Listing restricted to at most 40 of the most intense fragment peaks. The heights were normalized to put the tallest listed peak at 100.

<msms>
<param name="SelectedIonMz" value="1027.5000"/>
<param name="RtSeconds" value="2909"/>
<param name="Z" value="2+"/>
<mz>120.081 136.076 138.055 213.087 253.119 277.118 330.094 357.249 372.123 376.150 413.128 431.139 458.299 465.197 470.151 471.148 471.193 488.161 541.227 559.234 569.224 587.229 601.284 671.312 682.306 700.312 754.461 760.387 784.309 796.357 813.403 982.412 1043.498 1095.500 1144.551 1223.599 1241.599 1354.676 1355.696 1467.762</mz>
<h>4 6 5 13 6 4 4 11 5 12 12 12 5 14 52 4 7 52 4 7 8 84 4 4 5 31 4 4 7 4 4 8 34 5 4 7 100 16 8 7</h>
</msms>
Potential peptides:
#1 (+42.01)-GDDTGVLLPTPGEAQDADLK | fairly high
Calculated mass: 2052.9851 Da
Mass error: +0.1 ppm
Protein's organism: Homo sapiens
Precursor neutral mass: 2052.985 Da
Residues whose order the peaks leave open: G1-D3, P11-E13, A14-K20
Peaks accounted for:
1241.599  y12
587.229  b6
488.161  b5
470.151  b5-H2O
1043.498  y10
700.312  b7
1354.676  y13
413.128  b4-H2O
431.139  b4
569.224  b6-H2O
559.234  a6
1467.762  y14
1223.599  y12-H2O
682.306  b7-H2O
330.094  b3
760.387  y7
1144.551  y11
813.403  b8

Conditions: Source organism: Homo sapiens. Protease for the digest: trypsin. Fragmented using HCD.